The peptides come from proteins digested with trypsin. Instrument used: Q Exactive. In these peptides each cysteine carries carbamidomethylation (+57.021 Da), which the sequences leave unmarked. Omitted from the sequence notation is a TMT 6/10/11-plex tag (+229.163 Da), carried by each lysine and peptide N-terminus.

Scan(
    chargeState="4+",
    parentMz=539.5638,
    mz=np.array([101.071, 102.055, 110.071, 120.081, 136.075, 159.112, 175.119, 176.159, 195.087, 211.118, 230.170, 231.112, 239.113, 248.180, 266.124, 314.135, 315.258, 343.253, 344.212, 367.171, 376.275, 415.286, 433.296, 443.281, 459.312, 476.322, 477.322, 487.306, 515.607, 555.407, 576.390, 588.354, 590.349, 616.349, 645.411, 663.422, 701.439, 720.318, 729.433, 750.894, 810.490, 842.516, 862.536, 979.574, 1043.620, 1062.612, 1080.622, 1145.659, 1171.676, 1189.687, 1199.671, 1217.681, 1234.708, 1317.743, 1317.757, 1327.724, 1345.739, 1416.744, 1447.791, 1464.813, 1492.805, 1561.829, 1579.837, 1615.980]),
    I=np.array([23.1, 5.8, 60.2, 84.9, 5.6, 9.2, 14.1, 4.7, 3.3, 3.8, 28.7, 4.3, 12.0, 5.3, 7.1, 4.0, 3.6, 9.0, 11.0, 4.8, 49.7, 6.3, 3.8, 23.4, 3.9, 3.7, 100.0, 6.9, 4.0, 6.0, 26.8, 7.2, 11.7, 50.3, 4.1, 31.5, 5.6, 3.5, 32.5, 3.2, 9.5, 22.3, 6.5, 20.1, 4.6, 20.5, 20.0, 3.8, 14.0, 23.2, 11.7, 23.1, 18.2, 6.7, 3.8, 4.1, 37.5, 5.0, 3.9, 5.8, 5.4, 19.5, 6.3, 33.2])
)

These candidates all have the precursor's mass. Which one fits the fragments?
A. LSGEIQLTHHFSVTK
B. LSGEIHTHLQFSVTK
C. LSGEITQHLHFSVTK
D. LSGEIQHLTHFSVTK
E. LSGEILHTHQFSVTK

Pick E, LSGEILHTHQFSVTK. Matching b and y ions: 12 for A, 13 for B, 12 for C, 12 for D and 16 for E.

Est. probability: 99%
Fragment annotation:
376.275 → y1
477.322 → y2
576.390 → y3
663.422 → y4
810.490 → y5
343.253 → b1
487.306 → b3
616.349 → b4
729.433 → b5
842.516 → b6
979.574 → b7
1080.622 → b8
1217.681 → b9
1345.739 → b10
1492.805 → b11
1579.837 → b12
645.411 → y4-H2O
1062.612 → b8-H2O
1199.671 → b9-H2O
1327.724 → b10-H2O
1561.829 → b12-H2O
315.258 → a1
459.312 → a3
588.354 → a4
701.439 → a5
1189.687 → a9
1317.743 → a10
1464.813 → a11
211.118 → internal-HT-CO
239.113 → internal-HT
266.124 → internal-HQ
367.171 → internal-THQ
101.071 → imm Q
102.055 → imm E
110.071 → imm H
120.081 → imm F
230.170 → tag ion